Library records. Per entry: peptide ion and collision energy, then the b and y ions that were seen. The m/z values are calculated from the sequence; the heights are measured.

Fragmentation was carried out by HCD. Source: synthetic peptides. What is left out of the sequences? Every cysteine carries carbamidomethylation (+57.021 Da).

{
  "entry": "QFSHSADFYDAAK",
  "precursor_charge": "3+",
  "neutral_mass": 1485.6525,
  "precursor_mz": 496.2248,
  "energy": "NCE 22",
  "peakList": {"147.1128": [13, "y1"], "218.1499": [8, "y2"], "284.1423": [23, "y5^2"], "289.1870": [27, "y3"], "294.1323": [6, "b5^2"], "329.6508": [7, "b6^2"], "357.6765": [28, "y6^2"], "387.1643": [6, "b7^2"], "404.2140": [76, "y4"], "415.1900": [6, "y7^2"], "460.6985": [2, "b8^2"], "494.2245": [6, "y9^2"], "500.2252": [2, "b4"], "562.7540": [8, "y10^2"], "567.2773": [100, "y5"], "599.7437": [6, "b10^2"], "606.2700": [48, "y11^2"], "670.7808": [2, "b12^2"], "679.8042": [30, "y12^2"], "714.3457": [39, "y6"], "773.3213": [5, "b7"], "829.3727": [42, "y7"], "900.4098": [12, "y8"], "920.3897": [2, "b8"], "987.4418": [8, "y9"]}
}

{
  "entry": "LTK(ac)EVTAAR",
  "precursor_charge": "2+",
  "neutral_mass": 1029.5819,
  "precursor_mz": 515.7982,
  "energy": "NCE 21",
  "peakList": {"175.1190": [6, "y1"], "215.1390": [29, "b2"], "246.1561": [7, "y2"], "317.1932": [12, "y3"], "385.2445": [13, "b3"], "408.7323": [100, "y7^2"], "418.2408": [31, "y4"], "459.2562": [67, "y8^2"], "514.2872": [19, "b4"], "517.3093": [37, "y5"], "613.3555": [10, "b5"], "646.3519": [62, "y6"], "714.4033": [3, "b6"], "785.4404": [2, "b7"], "816.4574": [65, "y7"], "856.4775": [2, "b8"], "917.5051": [10, "y8"]}
}

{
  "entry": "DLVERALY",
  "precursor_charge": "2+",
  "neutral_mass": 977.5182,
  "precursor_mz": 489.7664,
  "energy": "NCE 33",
  "peakList": {"182.0812": [26, "y1"], "229.1183": [31, "b2"], "295.1652": [2, "y2"], "307.1689": [1, "b5^2"], "328.1867": [2, "b3"], "375.7109": [2, "y6^2"], "522.3035": [13, "y4"], "613.3304": [8, "b5"], "651.3461": [54, "y5"], "684.3675": [15, "b6"], "750.4145": [100, "y6"], "797.4516": [14, "b7"]}
}

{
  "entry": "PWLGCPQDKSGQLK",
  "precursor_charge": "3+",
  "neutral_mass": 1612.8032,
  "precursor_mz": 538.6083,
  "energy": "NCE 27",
  "peakList": {"147.1128": [4, "y1"], "260.1969": [2, "y2"], "284.1393": [32, "b2"], "397.2234": [5, "b3"], "500.7747": [13, "y9^2"], "532.3090": [6, "y5"], "580.7900": [5, "y10^2"], "609.3008": [32, "y11^2"], "614.2755": [6, "b5"], "660.4039": [4, "y6"], "665.8428": [100, "y12^2"], "677.8141": [3, "b12^2"], "758.8824": [44, "y13^2"], "775.4308": [5, "y7"], "954.4138": [2, "b8"], "1000.5422": [14, "y9"], "1217.5942": [2, "y11"]}
}

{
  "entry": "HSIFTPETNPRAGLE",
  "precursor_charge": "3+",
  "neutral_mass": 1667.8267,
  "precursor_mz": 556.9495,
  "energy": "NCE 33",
  "peakList": {"148.0604": [39, "y1"], "225.0982": [29, "b2"], "261.1445": [4, "y2"], "293.6528": [2, "b5^2"], "321.6821": [8, "y6^2"], "338.1823": [20, "b3"], "342.1792": [2, "b6^2"], "406.7005": [2, "b7^2"], "485.2507": [25, "b4"], "542.2751": [16, "y10^2"], "586.2984": [46, "b5"], "642.3569": [100, "y6"], "704.8521": [3, "b13^2"], "756.3999": [24, "y7"], "761.3940": [4, "b14^2"], "812.3937": [12, "b7"], "857.4476": [35, "y8"], "986.4902": [7, "y9"], "1083.5430": [5, "y10"]}
}

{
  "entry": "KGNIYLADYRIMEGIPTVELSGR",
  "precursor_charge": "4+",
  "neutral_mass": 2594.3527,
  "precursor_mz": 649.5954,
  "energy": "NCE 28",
  "peakList": {"175.1190": [6, "y1"], "186.1237": [2, "b2"], "232.1404": [4, "y2"], "319.1725": [16, "y3"], "330.6874": [2, "y6^2"], "413.2507": [2, "b4"], "429.7376": [100, "y8^2"], "432.2565": [25, "y4"], "542.2766": [1, "b14^3"], "561.2991": [45, "y5"], "576.3140": [4, "b5"], "597.8170": [2, "b10^2"], "644.8319": [2, "y12^2"], "654.3589": [2, "b11^2"], "660.3675": [29, "y6"], "689.3981": [4, "b6"], "719.8792": [6, "b12^2"], "760.4352": [2, "b7"], "761.4152": [21, "y7"], "784.4005": [9, "b13^2"], "812.9113": [73, "b14^2"], "858.4680": [32, "y8"], "869.4532": [95, "b15^2"], "875.4622": [9, "b8"], "917.9797": [2, "b16^2"], "968.5035": [9, "b17^2"], "1018.0377": [2, "b18^2"], "1082.5590": [2, "b19^2"]}
}

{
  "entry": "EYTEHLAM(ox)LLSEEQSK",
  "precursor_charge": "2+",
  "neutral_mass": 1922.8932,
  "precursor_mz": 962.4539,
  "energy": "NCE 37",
  "peakList": {"147.1128": [68, "y1"], "234.1448": [91, "y2"], "293.1132": [35, "b2"], "362.2034": [43, "y3"], "491.2460": [58, "y4"], "620.2886": [37, "y5"], "660.2624": [100, "b5"], "707.3206": [68, "y6"], "773.3464": [82, "b6"], "820.4047": [51, "y7"], "844.3835": [54, "b7"], "991.4189": [34, "b8"], "1104.5031": [19, "b9"], "1151.5613": [19, "y10"]}
}

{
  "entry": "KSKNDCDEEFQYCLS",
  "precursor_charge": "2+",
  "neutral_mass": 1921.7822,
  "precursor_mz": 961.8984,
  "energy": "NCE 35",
  "peakList": {"216.1343": [36, "b2"], "219.1339": [40, "y2"], "344.2292": [35, "b3"], "379.1646": [81, "y3"], "424.6820": [21, "b7^2"], "458.2722": [13, "b4"], "489.2033": [19, "b8^2"], "542.2279": [13, "y4"], "553.7245": [71, "b9^2"], "573.2991": [52, "b5"], "627.2588": [73, "b10^2"], "691.2881": [98, "b11^2"], "733.3298": [32, "b6"], "772.8198": [13, "b12^2"], "848.3567": [92, "b7"], "977.3993": [63, "b8"], "1106.4419": [100, "b9"], "1253.5103": [76, "b10"], "1381.5688": [43, "b11"]}
}

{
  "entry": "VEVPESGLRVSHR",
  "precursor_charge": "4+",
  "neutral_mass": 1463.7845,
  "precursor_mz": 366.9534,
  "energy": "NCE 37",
  "peakList": {"175.1190": [100, "y1"], "200.1086": [2, "y3^2"], "229.1183": [63, "b2"], "312.1779": [7, "y2"], "327.6934": [2, "y5^2"], "328.1867": [9, "b3"], "379.8756": [3, "y10^3"], "384.2354": [2, "y6^2"], "399.2099": [18, "y3"], "412.7461": [16, "y7^2"], "425.2395": [3, "b4"], "456.2621": [56, "y8^2"], "498.2783": [24, "y4"], "520.7834": [42, "y9^2"], "569.3098": [19, "y10^2"], "683.3653": [2, "y12^2"]}
}